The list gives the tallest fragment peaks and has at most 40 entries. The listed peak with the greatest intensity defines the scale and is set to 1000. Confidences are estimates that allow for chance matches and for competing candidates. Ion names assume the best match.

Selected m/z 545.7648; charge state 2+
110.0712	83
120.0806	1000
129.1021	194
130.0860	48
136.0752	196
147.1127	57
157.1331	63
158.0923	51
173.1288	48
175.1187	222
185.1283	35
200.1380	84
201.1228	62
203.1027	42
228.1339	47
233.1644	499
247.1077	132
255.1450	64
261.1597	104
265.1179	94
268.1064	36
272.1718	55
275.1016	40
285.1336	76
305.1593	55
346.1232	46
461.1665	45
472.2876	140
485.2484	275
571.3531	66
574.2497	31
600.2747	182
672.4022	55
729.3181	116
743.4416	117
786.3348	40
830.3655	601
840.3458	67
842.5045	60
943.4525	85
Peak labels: 120.0806 imm. F, 136.0752 imm. Y, 158.0923 y1-NH3, 175.1187 y1, 233.1644 a2, 261.1597 b2, 305.1593 y2-NH3, 346.1232 internal TED, 485.2484 y3, 600.2747 y4, 729.3181 y5, 830.3655 y6, 943.4525 y7
Interpretation: FLTEDYFR 0.99
Formula: C52H71N11O15
Calculated mass: 1089.5131 Da
Precursor mass error: +1.8 ppm
Explained intensity: 65%
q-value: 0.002
Precursor neutral mass: 1089.515 Da

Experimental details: Enzymatic digestion was performed using trypsin. MS/MS on Q Exactive, fragmentation by HCD.